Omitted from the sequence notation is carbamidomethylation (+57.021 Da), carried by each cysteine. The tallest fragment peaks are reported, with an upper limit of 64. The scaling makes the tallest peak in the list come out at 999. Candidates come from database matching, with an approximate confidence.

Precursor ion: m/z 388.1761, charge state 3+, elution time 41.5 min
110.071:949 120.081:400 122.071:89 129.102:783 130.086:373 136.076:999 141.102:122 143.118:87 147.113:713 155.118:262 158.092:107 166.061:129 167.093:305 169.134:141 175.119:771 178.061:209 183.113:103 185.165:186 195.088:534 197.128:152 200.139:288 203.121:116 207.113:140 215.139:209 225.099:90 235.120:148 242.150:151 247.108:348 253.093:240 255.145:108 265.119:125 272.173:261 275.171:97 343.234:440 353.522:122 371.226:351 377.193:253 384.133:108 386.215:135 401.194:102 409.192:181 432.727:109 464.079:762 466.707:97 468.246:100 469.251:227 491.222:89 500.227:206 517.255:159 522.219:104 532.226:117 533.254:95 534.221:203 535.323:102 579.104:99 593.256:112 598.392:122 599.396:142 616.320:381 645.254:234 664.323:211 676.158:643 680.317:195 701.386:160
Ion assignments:
| m/z | ion |
|---|---|
| 110.071 | immonium H |
| 120.081 | immonium F |
| 158.092 | y1-NH3 |
| 175.119 | y1 |
| 203.121 | a2 |
| 255.145 | y2-NH3 |
| 272.173 | y2 |
| 377.193 | y6-CH4SO++ |
| 384.133 | int MDH |
| 386.215 | y3 |
| 409.192 | y6++ |
| 466.707 | y7++ |
| 469.251 | y4-CH4SO |
| 500.227 | y8-CH4SO++ |
| 532.226 | y8++ |
| 533.254 | y4 |
| 616.320 | y5-CH4SO |
| 680.317 | y5 |
Peptide candidates: {"VMDHFM[Oxidation]NPR": "55%", "VM[Oxidation]DHFMNPR": "45%"}
Too few site-determining ions to place the modification firmly.
Precursor neutral mass: 1161.506 Da

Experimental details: Enzyme used for proteolysis: trypsin. The fragmentation method was HCD, and the measurements were made on Orbitrap Exploris 480.